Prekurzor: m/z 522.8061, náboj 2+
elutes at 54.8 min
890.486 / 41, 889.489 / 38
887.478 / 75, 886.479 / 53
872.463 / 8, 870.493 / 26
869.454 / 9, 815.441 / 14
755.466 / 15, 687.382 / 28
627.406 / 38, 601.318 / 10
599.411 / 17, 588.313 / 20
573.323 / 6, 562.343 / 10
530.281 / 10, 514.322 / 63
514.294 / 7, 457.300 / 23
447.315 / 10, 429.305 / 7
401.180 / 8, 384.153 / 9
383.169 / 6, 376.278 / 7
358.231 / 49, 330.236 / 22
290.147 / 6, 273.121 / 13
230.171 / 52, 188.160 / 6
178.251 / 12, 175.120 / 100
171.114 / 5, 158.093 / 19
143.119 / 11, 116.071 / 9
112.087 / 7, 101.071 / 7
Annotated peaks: 175.120 (y1+ +R); 290.147 (y2+ +D); 588.313 (y5+ +GLQ); 687.382 (y6+ +V); 358.231 (b1+ +(+229.16)-Q); 457.300 (b2+ +V); 514.322 (b3+ +G); 627.406 (b4+ +L); 755.466 (b5+ +Q); 870.493 (b6+ +D); 158.093 (y1-NH3+); 273.121 (y2-NH3+); 401.180 (y3-NH3+); 330.236 (a1+); 429.305 (a2+); 599.411 (a4+); 514.294 (parent-NH3++); 143.119 (int(GL-CO)); 171.114 (int(GL)); 101.071 (immonium Q); 112.087 (immonium R-NH3); 230.171 (cleaved tag)
Ranked matches:
1. (+229.16)-QVGLQDR (99%)
Modified residues: a TMT 6/10/11-plex tag on the N-terminus | Intensity explained: 62% | Cleavages seen: 6 of 6 | Protein: N-acetylmuramoyl-L-alanine amidase (Dhaf_4484, B8FWI7) | Organism: Desulfitobacterium hafniense | Neutral mass: 1043.598 Da | Order not fixed by the main ion series: none

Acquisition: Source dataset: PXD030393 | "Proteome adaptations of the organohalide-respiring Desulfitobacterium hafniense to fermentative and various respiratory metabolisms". Derived from Desulfitobacterium hafniense DCB-2. Conditions of this sample: strain: DCB-2; material: cells; extract: OFF-Gel peptide fraction; fraction: 06. The proteins had been digested by trypsin. Tandem mass spectra were obtained on Orbitrap Fusion Lumos by means of HCD fragmentation.